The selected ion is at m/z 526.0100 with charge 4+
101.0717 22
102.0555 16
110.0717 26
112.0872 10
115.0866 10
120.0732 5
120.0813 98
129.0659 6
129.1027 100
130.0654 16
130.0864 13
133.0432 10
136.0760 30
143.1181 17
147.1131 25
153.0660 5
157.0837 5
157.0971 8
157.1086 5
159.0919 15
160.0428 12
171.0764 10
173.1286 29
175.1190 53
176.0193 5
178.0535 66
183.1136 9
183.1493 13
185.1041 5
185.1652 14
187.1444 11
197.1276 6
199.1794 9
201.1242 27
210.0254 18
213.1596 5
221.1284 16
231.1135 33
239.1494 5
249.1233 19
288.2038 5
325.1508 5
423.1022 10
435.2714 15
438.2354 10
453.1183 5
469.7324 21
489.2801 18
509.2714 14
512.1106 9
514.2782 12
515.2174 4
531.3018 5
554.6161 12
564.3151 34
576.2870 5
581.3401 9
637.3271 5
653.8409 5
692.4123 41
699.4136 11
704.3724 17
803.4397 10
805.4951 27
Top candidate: EFVRQDDC[Carbamidomethyl]M[Oxidation]VLKEFLR
Probability correct: 90%
Elemental formula: C91H145N25O28S2
Error: -1.1 ppm
Intensity explained: 34%
Backbone bonds with an ion: 6 of 15
From protein: Formin-like protein 1 (FMNL1, O95466)
Location: 932-947
Neutral mass: 2100.011 Da
Order taken from the database: E1-V10
Annotated peaks: y1 +R 175.1190; y2 +L 288.2038; y3 +F 435.2714; y4 +E 564.3151; y5 +K 692.4123; y6 +L 805.4951; y1-H2O 157.1086; b4-H2O 514.2782; a1 102.0555; a2 249.1233; int DC[Carbamidomethyl]M[Oxidation] 423.1022; int FVRQ 531.3018; imm(Q) 101.0717; imm(R-NH3) 112.0872; imm(F) 120.0813; imm(C(cam)) 133.0432

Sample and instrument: Organism of origin: Homo sapiens. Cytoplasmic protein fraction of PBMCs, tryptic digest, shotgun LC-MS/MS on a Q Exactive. Recorded for this sample: material: peripheral blood mononuclear cells; treatment: inflammatory stimulation plus dexamethasone; extract: cytoplasmic proteins. Proteins were subjected to digestion with trypsin. Precursor fragmentation: HCD.